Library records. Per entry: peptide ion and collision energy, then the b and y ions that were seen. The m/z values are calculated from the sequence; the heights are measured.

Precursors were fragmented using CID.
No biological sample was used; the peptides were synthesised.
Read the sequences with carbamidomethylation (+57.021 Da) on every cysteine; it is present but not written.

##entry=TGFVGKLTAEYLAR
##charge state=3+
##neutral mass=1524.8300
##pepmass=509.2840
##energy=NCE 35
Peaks
159.076:4 [b2]
175.119:7 [y1]
246.156:16 [y2]
261.655:17 [y4++]
306.145:36 [b3]
326.177:4 [y5++]
352.211:1 [b7++]
359.240:29 [y3]
361.695:11 [y6++]
402.734:12 [b8++]
405.213:25 [b4]
412.219:9 [y7++]
438.253:14 [b9++]
462.235:9 [b5]
468.761:5 [y8++]
502.774:5 [b10++]
522.303:42 [y4]
532.809:7 [y9++]
561.319:100 [y10++]
584.306:33 [b11++]
590.330:8 [b6]
610.854:99 [y11++]
640.848:11 [b12++]
651.346:33 [y5]
676.366:11 [b13++]
684.388:62 [y12++]
703.414:9 [b7]
712.898:66 [y13++]
722.383:14 [y6]
804.461:9 [b8]
823.431:4 [y7]
875.499:7 [b9]
936.515:1 [y8]
1004.541:8 [b10]

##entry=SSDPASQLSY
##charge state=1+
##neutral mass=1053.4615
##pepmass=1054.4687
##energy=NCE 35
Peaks
458.188:2 [b5]
510.256:4 [y4]
545.220:2 [b6]
597.288:4 [y5]
673.279:29 [b7]
765.378:42 [y7]
786.363:100 [b8]
873.395:70 [b9]
880.405:8 [y8]

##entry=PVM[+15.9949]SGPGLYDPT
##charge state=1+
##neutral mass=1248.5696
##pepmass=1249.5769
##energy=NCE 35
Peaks
488.217:1 [b5]
755.376:10 [b8]
762.367:10 [y7]
819.388:7 [y8]
906.420:5 [y9]
918.439:20 [b9]
1033.466:100 [b10]
1053.456:5 [y10]
1130.519:2 [b11]

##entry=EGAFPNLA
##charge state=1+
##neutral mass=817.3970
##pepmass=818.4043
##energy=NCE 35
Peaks
317.182:1 [y3]
414.235:100 [y4]
502.230:2 [b5]
561.303:20 [y5]
616.273:5 [b6]
632.340:3 [y6]
729.357:50 [b7]

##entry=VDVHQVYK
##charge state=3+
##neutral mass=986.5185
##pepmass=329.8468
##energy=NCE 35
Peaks
215.103:9 [b2]
226.119:1 [b4++]
269.155:2 [y4++]
310.176:1 [y2]
314.171:1 [b3]
337.685:5 [y5++]
387.219:59 [y6++]
409.245:2 [y3]
444.732:100 [y7++]
451.230:1 [b4]
537.303:2 [y4]

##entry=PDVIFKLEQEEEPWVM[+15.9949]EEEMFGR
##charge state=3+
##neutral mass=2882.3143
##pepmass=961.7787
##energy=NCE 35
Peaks
312.155:4 [b3]
379.209:7 [y3]
384.671:1 [y6++]
407.247:1 [b7++]
425.239:4 [b4]
471.768:4 [b8++]
510.249:6 [y4]
522.710:2 [y8++]
535.798:2 [b9++]
572.308:8 [b5]
600.319:4 [b10++]
639.292:8 [y5]
664.840:6 [b11++]
665.284:7 [y10++]
700.403:7 [b6]
713.810:100 [y11++]
729.362:21 [b12++]
768.334:14 [y6]
777.888:8 [b13++]
778.331:10 [y12++]
813.487:9 [b7]
870.928:18 [b14++]
897.377:22 [y7]
907.374:8 [y14++]
920.462:27 [b15++]
942.529:9 [b8]
971.403:1 [y15++]
993.979:4 [b16++]
1035.925:4 [y16++]
1044.412:30 [y8]
1058.501:9 [b17++]
1070.588:6 [b9]
1092.467:6 [y17++]
1123.022:3 [b18++]
1143.481:18 [y9]
1156.514:8 [y18++]
1187.543:8 [b19++]
1199.631:7 [b10]
1230.048:5 [y19++]
1253.064:6 [b20++]
1286.590:7 [y20++]
1326.598:12 [b21++]
1328.673:9 [b11]
1329.560:10 [y10]
1336.125:5 [y21++]
1355.109:4 [b22++]
1393.638:3 [y22++]
1426.613:24 [y11]
1457.716:37 [b12]
1555.656:3 [y12]

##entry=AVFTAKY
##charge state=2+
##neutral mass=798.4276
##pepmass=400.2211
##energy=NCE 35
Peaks
171.113:29 [b2]
182.081:22 [y1]
310.176:3 [y2]
315.168:14 [y5++]
318.181:7 [b3]
381.213:7 [y3]
419.229:5 [b4]
482.261:14 [y4]
490.266:7 [b5]
618.361:16 [b6]
629.329:100 [y5]

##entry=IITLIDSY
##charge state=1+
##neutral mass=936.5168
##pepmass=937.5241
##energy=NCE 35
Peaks
328.223:19 [b3]
384.140:3 [y3]
441.307:55 [b4]
497.224:13 [y4]
554.391:62 [b5]
610.308:14 [y5]
669.418:51 [b6]
711.356:35 [y6]
756.450:100 [b7]
824.440:1 [y7]